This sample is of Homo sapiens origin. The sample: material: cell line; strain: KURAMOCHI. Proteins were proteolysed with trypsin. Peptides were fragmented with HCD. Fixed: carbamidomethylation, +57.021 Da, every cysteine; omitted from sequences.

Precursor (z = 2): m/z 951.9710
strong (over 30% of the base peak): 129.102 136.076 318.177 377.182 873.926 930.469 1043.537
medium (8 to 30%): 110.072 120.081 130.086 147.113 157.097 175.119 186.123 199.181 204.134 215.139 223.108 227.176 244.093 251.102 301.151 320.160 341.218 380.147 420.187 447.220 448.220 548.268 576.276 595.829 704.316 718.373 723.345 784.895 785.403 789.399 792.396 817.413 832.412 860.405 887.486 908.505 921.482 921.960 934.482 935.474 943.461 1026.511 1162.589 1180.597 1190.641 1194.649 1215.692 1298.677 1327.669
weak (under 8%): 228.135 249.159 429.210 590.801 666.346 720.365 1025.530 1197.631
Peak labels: [(147.113, "y1+ +K"), (204.134, "y2+ +G"), (318.177, "y3+ +N"), (447.220, "y4+ +E"), (548.268, "y5+ +T"), (718.373, "y7+ +GL"), (1043.537, "y10+ +PEV"), (1180.597, "y11+ +H"), (590.801, "y11++"), (1327.669, "y12+ +F"), (792.396, "y15++ +GAQ"), (873.926, "y16++ +Y"), (157.097, "b1+ +[+43.0058]-L"), (320.160, "b2+ +Y"), (377.182, "b3+ +G"), (448.220, "b4+ +A"), (576.276, "b5+ +Q"), (723.345, "b6+ +F"), (860.405, "b7+ +H"), (130.086, "y1-NH3+"), (186.123, "y2-H2O+"), (301.151, "y3-NH3+"), (429.210, "y4-H2O+"), (1025.530, "y10-H2O+"), (1026.511, "y10-NH3+"), (1162.589, "y11-H2O+"), (129.102, "a1+"), (832.412, "a7+"), (943.461, "parent-NH3++"), (215.139, "int LT"), (244.093, "int EN"), (420.187, "int YGAQ"), (110.072, "imm(H)"), (120.081, "imm(F)"), (136.076, "imm(Y)")]
Candidates, best first:
1. [+43.0058]-LYGAQFHPEVGLTENGK (prob. 99%)
Chemical formula: C85H127N23O27; Precursor mass error: +0.1 ppm; Intensity explained: 65%; Cleavages seen: 13 of 16; Protein match: GMP synthase [glutamine-hydrolyzing] (GMPS, P49915); Taxon: Homo sapiens; Observed mass: 1901.927 Da; Residues whose order the peaks leave open: P8-V10, G11-L12